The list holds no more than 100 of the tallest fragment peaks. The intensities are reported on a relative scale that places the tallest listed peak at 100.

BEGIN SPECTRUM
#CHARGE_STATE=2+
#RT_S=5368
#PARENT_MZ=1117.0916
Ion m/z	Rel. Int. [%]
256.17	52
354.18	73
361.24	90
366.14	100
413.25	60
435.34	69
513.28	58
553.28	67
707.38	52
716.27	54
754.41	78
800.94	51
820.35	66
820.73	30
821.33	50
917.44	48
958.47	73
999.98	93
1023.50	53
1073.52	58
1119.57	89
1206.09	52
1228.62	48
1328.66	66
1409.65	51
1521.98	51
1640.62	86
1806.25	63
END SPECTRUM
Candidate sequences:
1) LWIINLASGEIEEVVEGFSK (60%)
2) other (40%)
Observed mass: 2232.169 Da
Peak identities: 1023.50 [y9+], 1409.65 [y13+], 413.25 [b3+], 1119.57 [y10-NH3+]

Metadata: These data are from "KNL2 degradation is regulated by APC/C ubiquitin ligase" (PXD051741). Organism: Arabidopsis thaliana. The sample: extract: IgG bead affinity purification, in-gel tryptic digest. Proteins were subjected to digestion with trypsin. The data come from maXis.